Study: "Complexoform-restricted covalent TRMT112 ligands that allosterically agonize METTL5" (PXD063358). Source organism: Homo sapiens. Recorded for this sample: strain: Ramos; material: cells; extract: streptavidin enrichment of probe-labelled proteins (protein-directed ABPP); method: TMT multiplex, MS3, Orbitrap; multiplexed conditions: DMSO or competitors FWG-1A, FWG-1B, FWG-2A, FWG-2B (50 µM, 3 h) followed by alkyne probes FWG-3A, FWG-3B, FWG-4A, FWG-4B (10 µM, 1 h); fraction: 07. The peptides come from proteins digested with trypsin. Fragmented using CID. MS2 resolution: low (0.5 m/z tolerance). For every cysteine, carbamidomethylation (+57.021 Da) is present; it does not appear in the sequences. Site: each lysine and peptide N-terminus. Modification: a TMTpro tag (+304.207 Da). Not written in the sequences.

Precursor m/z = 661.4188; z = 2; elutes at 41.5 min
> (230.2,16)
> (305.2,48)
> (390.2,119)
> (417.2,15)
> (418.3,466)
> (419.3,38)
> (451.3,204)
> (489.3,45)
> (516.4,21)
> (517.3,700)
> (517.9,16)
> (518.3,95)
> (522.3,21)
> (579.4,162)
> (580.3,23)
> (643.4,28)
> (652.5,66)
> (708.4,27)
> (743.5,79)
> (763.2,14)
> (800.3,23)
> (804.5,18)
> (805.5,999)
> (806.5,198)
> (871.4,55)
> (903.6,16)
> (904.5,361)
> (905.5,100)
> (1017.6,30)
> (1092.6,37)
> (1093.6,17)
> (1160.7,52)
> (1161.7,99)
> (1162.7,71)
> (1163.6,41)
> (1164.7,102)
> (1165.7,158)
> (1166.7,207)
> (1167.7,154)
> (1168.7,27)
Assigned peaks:
451.3  y1
522.3  y2
579.4  y3
708.4  y4
805.5  y5
904.5  y6
418.3  b1
517.3  b2
743.5  b4
800.3  b5
871.4  b6
390.2  a1
489.3  a2
652.5  precursor-18(2+)
419.3  b1 M+1
580.3  y3 M+1
806.5  y5 M+1
905.5  y6 M+1
Call: IVPEGAK
Estimated confidence: confident
Modified residues: only the fixed ones | Chemical formula: C48[13C]14H106N10[15N]4O16 | Calculated monoisotopic mass: 1320.8262 Da | Precursor mass error: -2.4 ppm | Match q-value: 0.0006 | Residues whose order the peaks leave open: none